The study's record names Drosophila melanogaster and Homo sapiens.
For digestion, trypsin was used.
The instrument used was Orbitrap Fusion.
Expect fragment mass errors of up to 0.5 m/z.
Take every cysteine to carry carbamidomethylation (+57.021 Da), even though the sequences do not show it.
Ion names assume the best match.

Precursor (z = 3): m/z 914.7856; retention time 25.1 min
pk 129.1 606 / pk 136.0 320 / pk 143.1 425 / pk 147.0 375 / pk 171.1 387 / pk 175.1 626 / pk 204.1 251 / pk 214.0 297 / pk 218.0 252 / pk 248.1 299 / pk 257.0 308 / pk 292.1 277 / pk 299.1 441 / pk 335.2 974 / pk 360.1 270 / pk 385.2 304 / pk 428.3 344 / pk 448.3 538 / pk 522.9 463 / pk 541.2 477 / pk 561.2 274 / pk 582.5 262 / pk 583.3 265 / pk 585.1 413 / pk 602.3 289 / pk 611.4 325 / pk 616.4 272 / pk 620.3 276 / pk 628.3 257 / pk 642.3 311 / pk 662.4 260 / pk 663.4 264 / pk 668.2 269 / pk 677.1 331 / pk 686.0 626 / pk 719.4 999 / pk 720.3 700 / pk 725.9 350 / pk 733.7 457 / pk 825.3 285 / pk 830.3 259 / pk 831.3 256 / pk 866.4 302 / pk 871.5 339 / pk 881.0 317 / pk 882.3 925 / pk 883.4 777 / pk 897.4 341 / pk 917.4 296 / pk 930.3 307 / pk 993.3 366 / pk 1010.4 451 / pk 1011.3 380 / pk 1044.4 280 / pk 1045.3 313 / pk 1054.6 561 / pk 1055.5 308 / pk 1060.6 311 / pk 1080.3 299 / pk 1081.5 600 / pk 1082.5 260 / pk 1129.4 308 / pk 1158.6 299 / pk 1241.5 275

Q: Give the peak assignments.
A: 147.0 y1, 248.1 y2, 335.2 y3, 448.3 y4, 561.2 y5, 662.4 y6, 719.4 y7, 360.1 y7++, 882.3 y8, 1010.4 y9, 1081.5 y10, 1241.5 y11, 1158.6 y21++, 171.1 b2, 299.1 b3, 214.0 b4++, 585.1 b6, 1044.4 b10, 522.9 b10++, 686.0 b13++, 129.1 y1-H2O, 668.2 b7-H2O, 143.1 a2, 136.0 imm Y, 1082.5 y10 isotope

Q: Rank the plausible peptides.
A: GLQQGTTDKDLVNMCAQYGTIISTK
Chance of being right: 99%
Other possibilities: n/a